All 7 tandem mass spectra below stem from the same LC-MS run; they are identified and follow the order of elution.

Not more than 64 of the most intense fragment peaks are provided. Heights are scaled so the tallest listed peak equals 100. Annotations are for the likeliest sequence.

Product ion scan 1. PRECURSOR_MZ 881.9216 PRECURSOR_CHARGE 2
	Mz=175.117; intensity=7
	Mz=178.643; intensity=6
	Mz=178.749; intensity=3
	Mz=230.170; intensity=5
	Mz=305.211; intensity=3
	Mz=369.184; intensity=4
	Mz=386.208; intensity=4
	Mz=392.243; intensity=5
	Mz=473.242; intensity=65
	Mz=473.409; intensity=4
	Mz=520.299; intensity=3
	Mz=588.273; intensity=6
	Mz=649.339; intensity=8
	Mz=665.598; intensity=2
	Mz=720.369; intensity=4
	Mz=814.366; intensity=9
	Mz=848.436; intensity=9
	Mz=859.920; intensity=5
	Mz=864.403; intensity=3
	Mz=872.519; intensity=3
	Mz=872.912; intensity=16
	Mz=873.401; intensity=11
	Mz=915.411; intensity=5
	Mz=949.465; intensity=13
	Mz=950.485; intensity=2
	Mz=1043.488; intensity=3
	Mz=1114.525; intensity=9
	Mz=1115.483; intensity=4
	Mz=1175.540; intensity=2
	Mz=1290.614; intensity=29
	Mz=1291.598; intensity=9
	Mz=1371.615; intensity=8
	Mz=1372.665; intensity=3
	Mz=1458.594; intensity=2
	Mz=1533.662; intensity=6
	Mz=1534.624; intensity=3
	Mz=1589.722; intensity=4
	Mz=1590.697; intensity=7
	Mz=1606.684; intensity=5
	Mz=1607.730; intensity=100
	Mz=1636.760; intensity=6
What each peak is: 473.242 (y4) | 1290.614 (b10) | 872.912 (p-H2O^2+) | 949.465 (b7) | 873.401 (p-NH3^2+) | 814.366 (y7) | 1114.525 (y10) | 848.436 (b6) | 1371.615 (y13) | 649.339 (b4) | 175.117 (y1) | 588.273 (y5) | 392.243 (b1) | 915.411 (y8) | 369.184 (y3-NH3) | 720.369 (b5) | 386.208 (y3) | 520.299 (b3) | 1043.488 (y9) | 305.211 (whole tag)
Call: [+304.2071]-SGAEAQTPEDSPNR (confidence 0.99)
Elemental formula: C65[13C]7H116N20[15N]2O29 | Mass error: -9.5 ppm | Share of listed intensity explained: 54% | Bonds covered: 10 of 13 | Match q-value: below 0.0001 | Protein match: Trans-Golgi network integral membrane protein 2 (TGOLN2, O43493) | Residues: 140-153 | Measured neutral mass: 1761.829 Da

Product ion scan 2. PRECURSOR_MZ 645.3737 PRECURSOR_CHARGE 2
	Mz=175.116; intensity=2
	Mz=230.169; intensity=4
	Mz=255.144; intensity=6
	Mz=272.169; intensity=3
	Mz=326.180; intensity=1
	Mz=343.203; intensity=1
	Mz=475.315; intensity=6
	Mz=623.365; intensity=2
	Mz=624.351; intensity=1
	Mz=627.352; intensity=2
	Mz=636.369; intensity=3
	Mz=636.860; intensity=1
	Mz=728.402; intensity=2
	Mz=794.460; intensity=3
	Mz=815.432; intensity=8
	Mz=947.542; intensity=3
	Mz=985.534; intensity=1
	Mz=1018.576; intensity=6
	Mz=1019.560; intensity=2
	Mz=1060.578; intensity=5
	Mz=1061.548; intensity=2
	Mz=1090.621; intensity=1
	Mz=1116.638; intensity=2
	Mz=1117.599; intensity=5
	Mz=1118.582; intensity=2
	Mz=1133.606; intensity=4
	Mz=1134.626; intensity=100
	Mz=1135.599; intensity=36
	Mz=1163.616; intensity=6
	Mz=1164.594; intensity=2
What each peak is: 815.432 (y7) | 475.315 (b2) | 255.144 (y2-NH3) | 1018.576 (b7) | 272.169 (y2) | 636.369 (p-H2O^2+) | 947.542 (b6) | 175.116 (y1) | 326.180 (y3-NH3) | 636.860 (p-NH3^2+) | 343.203 (y3)
Call: [+304.2071]-AVC[+57.0215]VGRAPR (confidence 0.98)
Elemental formula: C48[13C]7H97N17[15N]2O14S | Mass error: -2.3 ppm | Share of listed intensity explained: 18% | Bonds covered: 4 of 8 | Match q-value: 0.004 | Protein match: Profilin-3 (PFN3, P60673) | Residues: 97-105 | Measured neutral mass: 1288.733 Da

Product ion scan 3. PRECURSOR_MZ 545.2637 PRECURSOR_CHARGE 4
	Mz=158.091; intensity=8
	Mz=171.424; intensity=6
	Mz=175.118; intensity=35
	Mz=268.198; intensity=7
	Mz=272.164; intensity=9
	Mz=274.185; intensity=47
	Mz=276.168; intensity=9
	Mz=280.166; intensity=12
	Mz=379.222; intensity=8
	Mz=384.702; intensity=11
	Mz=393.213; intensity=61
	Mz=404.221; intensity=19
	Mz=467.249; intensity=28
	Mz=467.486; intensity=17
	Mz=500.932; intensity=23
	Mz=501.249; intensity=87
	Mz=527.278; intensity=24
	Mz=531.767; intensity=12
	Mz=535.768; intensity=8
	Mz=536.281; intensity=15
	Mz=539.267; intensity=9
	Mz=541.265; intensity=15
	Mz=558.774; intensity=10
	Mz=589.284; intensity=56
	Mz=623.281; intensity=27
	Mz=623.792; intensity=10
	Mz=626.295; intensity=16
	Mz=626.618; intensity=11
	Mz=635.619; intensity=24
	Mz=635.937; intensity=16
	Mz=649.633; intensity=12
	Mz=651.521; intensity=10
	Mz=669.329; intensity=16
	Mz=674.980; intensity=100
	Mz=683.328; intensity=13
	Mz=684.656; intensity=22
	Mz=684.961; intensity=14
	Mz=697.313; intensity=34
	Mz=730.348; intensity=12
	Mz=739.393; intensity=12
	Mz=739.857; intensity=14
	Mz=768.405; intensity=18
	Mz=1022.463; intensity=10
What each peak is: 501.249 (y8^2+) | 393.213 (y6^2+) | 589.284 (b7^2+) | 274.185 (y2) | 175.118 (y1) | 697.313 (b9^2+) | 467.249 (b5^2+) | 623.281 (y10^2+) | 635.619 (b13^3+) | 768.405 (y6-NH3) | 531.767 (b6^2+) | 280.166 (y4^2+) | 384.702 (y6-NH3^2+) | 623.792 (b8-H2O^2+) | 158.091 (y1-NH3)
Call: [+304.2071]-EREVDEDSEPEREVR (confidence 0.99)
Elemental formula: C82[13C]7H145N25[15N]2O36 | Mass error: -12.1 ppm | Share of listed intensity explained: 51% | Bonds covered: 7 of 14 | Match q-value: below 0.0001 | Protein match: Ubiquitin carboxyl-terminal hydrolase 39 (USP39, Q53GS9) | Residues: 75-89 | Measured neutral mass: 2177.026 Da

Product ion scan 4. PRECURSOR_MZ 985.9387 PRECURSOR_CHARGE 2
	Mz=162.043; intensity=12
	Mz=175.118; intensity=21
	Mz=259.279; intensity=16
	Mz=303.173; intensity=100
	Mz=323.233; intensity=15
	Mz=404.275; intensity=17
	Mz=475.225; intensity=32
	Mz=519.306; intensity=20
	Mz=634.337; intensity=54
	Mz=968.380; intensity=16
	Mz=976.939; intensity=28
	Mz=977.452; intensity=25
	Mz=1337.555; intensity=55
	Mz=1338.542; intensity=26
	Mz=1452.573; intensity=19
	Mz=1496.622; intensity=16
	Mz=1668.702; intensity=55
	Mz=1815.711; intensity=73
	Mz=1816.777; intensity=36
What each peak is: 303.173 (y2) | 1337.555 (y14) | 1668.702 (b15) | 634.337 (b3) | 475.225 (y4) | 976.939 (p-H2O^2+) | 977.452 (p-NH3^2+) | 175.118 (y1) | 519.306 (b2) | 1452.573 (y15) | 404.275 (b1)
Call: [+304.2071]-VDDSPSTSGGSSDGDQR (confidence 0.90)
Elemental formula: C70[13C]7H124N22[15N]2O36 | Mass error: -8.0 ppm | Share of listed intensity explained: 67% | Bonds covered: 6 of 16 | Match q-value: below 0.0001 | Protein match: Ubiquitin-conjugating enzyme E2 E2 (UBE2E2, Q96LR5) | Residues: 8-24 | Measured neutral mass: 1969.863 Da

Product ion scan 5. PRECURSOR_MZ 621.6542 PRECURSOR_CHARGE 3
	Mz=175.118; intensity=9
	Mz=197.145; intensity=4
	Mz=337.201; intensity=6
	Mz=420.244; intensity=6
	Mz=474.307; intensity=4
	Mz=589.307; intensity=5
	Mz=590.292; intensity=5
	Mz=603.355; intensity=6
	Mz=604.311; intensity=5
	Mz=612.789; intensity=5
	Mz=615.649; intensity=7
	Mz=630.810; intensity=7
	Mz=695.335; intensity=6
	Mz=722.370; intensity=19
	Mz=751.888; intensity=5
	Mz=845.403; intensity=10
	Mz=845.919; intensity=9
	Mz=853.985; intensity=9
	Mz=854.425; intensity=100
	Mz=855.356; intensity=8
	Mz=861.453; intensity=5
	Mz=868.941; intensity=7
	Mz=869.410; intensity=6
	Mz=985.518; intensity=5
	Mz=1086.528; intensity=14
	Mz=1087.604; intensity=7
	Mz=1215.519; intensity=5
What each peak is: 722.370 (y16^2+) | 175.118 (y1) | 630.810 (b12^2+) | 615.649 (p-H2O^3+) | 420.244 (b1) | 603.355 (y5) | 695.335 (b13^2+) | 985.518 (y9-NH3) | 861.453 (b8) | 751.888 (b14^2+) | 474.307 (y4)
Call: [+304.2071]-DAGGGAGAAGRDELVSR (confidence 0.90)
Elemental formula: C69[13C]7H128N24[15N]2O28 | Mass error: -8.5 ppm | Share of listed intensity explained: 28% | Bonds covered: 6 of 16 | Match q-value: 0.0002 | Protein match: Protein arginine N-methyltransferase 9 (PRMT9, Q6P2P2) | Residues: 11-27 | Measured neutral mass: 1861.941 Da

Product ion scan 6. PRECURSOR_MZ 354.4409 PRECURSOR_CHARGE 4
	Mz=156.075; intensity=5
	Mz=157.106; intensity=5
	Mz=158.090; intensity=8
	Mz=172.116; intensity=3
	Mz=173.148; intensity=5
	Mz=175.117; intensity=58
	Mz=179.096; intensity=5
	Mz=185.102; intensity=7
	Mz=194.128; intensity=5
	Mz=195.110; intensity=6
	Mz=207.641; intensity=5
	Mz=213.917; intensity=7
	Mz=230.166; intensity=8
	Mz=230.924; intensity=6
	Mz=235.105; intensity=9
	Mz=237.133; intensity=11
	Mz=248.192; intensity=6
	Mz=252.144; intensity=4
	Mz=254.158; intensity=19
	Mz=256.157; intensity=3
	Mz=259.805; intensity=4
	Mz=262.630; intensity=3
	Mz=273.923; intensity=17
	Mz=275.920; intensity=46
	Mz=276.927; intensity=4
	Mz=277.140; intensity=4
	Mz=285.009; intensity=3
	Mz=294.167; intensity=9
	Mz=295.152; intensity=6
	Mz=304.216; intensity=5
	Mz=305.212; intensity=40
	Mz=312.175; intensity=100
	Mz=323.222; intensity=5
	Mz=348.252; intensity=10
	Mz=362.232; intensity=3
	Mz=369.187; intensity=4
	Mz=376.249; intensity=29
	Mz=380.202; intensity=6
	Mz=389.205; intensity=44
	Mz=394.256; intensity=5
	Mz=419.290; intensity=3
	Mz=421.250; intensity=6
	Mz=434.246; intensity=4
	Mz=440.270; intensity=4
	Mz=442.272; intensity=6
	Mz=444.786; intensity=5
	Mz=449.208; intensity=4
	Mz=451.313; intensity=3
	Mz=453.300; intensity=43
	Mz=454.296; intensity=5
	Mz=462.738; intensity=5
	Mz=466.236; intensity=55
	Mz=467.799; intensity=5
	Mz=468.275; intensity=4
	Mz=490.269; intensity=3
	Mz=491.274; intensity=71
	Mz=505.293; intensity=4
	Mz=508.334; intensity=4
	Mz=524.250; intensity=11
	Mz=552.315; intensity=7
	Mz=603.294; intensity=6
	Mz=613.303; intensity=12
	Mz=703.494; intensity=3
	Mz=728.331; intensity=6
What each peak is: 312.175 (y2) | 491.274 (b2) | 175.117 (y1) | 466.236 (int. PRPD) | 389.205 (y6^2+) | 305.212 (whole tag) | 376.249 (b1) | 254.158 (int. PR) | 524.250 (y4) | 348.252 (a1) | 158.090 (y1-NH3) | 380.202 (y6-H2O^2+) | 603.294 (int. PRPDH) | 295.152 (y2-NH3) | 462.738 (y7^2+) | 157.106 (y1-H2O) | 259.805 (y6^3+) | 369.187 (int. RPD) | 262.630 (y4^2+)
Call: [+304.2071]-ADFPRPDHR (confidence 0.99)
Elemental formula: C56[13C]7H96N18[15N]2O17 | Mass error: -6.6 ppm | Share of listed intensity explained: 60% | Bonds covered: 6 of 8 | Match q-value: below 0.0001 | Protein match: Scaffold attachment factor B2 (SAFB2, Q14151) | Residues: 756-764 | Measured neutral mass: 1413.734 Da

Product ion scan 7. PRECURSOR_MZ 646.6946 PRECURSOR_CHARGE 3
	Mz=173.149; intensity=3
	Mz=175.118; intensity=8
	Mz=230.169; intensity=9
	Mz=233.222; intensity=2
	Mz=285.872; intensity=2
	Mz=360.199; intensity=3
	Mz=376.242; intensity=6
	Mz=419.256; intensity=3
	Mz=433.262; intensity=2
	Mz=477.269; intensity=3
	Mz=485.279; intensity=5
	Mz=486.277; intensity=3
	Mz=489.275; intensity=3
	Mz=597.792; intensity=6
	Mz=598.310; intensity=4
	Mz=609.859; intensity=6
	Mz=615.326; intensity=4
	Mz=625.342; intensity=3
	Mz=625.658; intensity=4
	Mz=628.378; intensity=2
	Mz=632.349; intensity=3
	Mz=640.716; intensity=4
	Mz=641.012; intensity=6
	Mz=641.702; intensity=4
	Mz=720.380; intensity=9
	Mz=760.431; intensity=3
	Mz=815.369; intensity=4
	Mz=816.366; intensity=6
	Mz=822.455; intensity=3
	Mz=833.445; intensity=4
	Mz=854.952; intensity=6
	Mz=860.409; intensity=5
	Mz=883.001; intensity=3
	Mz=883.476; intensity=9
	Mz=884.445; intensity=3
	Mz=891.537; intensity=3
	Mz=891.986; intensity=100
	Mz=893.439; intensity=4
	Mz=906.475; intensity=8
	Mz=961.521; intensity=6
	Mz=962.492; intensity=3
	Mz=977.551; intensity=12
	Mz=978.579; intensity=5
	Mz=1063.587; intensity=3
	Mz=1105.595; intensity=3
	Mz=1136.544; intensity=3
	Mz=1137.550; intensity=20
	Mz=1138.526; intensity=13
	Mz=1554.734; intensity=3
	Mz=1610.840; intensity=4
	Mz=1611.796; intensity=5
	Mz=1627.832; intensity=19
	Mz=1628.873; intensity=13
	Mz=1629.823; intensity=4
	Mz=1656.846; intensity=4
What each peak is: 977.551 (y6) | 720.380 (b4) | 175.118 (y1) | 961.521 (b6) | 376.242 (y4^2+) | 609.859 (y8^2+) | 760.431 (y11^2+) | 419.256 (b1)
Call: [+304.2071]-NTAELQPESGK[+304.2071]R (confidence 0.90)
Elemental formula: C70[13C]14H142N20[15N]4O27 | Mass error: -10.7 ppm | Share of listed intensity explained: 14% | Bonds covered: 5 of 11 | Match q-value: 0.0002 | Protein match: Protein phosphatase 1G (PPM1G, O15355) | Residues: 509-520 | Measured neutral mass: 1937.062 Da

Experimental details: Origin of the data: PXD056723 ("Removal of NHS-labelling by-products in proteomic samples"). The study covers Homo sapiens and Bos taurus. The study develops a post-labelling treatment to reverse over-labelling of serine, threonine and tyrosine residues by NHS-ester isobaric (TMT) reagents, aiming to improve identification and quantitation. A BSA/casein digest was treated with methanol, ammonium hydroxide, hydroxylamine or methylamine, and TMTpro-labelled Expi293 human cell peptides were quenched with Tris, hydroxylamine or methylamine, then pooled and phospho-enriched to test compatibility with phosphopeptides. The sample: strain: Expi293; material: cell line tryptic peptides; treatment: Tris quench. Peptides were produced with trypsin as the protease. MS instrument: Orbitrap Ascend | fragmentation: HCD.